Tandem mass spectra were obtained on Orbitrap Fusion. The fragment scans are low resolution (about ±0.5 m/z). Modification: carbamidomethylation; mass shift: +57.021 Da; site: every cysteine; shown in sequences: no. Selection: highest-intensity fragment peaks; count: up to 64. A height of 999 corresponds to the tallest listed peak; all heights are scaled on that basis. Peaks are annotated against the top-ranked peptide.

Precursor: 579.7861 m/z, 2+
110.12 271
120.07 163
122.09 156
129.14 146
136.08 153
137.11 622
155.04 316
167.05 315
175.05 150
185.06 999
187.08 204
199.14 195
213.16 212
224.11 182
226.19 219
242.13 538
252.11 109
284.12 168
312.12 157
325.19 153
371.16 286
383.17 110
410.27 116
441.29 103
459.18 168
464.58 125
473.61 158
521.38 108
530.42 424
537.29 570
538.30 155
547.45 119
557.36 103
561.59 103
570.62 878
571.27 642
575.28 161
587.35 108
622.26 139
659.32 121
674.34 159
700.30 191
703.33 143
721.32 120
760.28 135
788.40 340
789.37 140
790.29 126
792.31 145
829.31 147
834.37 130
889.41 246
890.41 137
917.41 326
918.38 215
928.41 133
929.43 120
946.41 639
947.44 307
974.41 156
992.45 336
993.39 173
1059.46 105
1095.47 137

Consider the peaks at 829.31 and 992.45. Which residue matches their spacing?
The peaks are 163.14 apart, matching tyrosine (Y) with residue mass 163.06.

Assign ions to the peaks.
* 185.06 = y1
* 570.62 = prec-H2O++
* 242.13 = y2
* 788.40 = b6
* 992.45 = y8
* 917.41 = b7
* 167.05 = y1-H2O
* 371.16 = y3
* 889.41 = a7
* 918.38 = b7 iso1
* 700.30 = y6
* 224.11 = y2-H2O
* 993.39 = y8 iso1
* 459.18 = b3
* 312.12 = b2-H2O
* 974.41 = b8
* 136.08 = Y immonium
* 829.31 = y7
* 789.37 = b6 iso1
* 659.32 = b5
* 587.35 = y5
* 441.29 = b3-H2O

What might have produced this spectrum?
R(+10)YELSEEGR(+10), probability 99%